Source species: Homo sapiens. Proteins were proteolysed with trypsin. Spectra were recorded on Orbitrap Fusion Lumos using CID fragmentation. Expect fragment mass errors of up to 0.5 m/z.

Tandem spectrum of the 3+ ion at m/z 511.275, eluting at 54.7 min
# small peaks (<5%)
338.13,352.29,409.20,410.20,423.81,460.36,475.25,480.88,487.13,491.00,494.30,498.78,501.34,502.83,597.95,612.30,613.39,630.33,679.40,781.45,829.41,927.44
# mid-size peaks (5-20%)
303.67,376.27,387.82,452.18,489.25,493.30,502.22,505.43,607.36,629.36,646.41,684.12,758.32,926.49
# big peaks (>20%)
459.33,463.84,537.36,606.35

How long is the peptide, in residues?
Its length is 10 residues.

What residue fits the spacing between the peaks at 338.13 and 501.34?
Between the peaks lies a gap of 163.21, matching tyrosine (Y), for which the residue mass is 163.06.

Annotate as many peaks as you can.
338.13 y2, 352.29 b4++, 387.82 b5++, 452.18 b6++, 459.33 b2, 460.36 b2 13C, 463.84 y7++, 501.34 y3, 537.36 y8++, 597.95 b8++, 606.35 b3, 607.36 b3 13C, 612.30 y4-NH3, 629.36 y4, 630.33 y4 13C, 679.40 b9++, 758.32 y5, 829.41 y6, 926.49 y7, 927.44 y7 13C

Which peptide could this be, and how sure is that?
TK(tmt)FPAEQYYR
Est. probability: 0.99
Next best: none